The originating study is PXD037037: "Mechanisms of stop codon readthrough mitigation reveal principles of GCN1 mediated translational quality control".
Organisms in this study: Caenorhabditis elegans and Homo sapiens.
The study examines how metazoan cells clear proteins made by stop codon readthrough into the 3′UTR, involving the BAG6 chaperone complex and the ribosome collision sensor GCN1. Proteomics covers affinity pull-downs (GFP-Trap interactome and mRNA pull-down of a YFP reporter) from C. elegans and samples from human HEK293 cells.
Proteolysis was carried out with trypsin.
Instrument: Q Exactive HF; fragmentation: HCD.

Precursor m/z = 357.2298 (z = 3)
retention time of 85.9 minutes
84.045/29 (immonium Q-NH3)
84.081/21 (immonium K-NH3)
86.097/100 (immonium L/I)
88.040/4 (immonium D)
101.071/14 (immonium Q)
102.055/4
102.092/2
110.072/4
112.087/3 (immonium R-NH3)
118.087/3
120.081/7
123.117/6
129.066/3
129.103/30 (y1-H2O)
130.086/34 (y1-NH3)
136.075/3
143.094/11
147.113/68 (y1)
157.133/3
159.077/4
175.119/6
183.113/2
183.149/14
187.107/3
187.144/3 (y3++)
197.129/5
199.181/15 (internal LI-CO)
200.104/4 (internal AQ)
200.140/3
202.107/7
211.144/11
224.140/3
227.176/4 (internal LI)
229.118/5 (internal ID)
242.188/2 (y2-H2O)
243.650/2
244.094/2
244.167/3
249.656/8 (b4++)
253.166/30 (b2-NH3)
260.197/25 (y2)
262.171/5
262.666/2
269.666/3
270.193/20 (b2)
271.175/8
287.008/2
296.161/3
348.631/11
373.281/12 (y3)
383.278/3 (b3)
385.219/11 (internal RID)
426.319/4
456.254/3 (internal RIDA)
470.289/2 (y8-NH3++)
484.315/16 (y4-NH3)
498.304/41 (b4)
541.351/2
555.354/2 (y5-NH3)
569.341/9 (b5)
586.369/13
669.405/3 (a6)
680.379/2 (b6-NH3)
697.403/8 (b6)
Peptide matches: {"LRIDAQLIK": "almost certain"}
Modified residues: none
Calculated mass: 1068.6655 Da
Error: +1.9 ppm
Intensity explained: 76%
From protein: Nucleolar protein 16 (CELE_F49E2.5, A0A4V0IKJ7)
Position in protein: 1196-1204
Precursor neutral mass: 1068.668 Da
Order not fixed by the main ion series: L1-R2